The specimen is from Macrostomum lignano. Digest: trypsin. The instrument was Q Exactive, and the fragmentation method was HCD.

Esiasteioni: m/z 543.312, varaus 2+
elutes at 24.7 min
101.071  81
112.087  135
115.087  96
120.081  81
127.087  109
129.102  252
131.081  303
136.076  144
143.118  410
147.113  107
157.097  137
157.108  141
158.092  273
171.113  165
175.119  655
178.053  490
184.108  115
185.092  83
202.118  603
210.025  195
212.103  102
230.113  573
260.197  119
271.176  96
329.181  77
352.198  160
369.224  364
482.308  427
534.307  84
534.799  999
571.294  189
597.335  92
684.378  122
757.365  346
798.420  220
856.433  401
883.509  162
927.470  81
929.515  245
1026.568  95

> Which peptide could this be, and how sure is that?
RGGSVNLNLR
Conf.: high, 99%
Not ruled out: -

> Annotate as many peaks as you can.
- y1, 175.12
- y9, 929.52
- b6, 571.29
- b7, 684.38
- b8, 798.42
- y1-H2O, 157.11
- y1-NH3, 158.09
- y2-NH3, 271.18
- parent-H2O^2, 534.31
- parent-NH3^2, 534.80
- immonium R-NH3, 112.09

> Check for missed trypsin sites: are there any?
Count: 1. Location: after R1.

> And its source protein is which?
CUB domain-containing protein (A0A1I8GBD5), residues 67 to 76 (other genes whose proteins hold it: 2).

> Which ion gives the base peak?
The peak at m/z 534.799 belongs to parent-NH3^2, i.e. the whole peptide after loss of ammonia.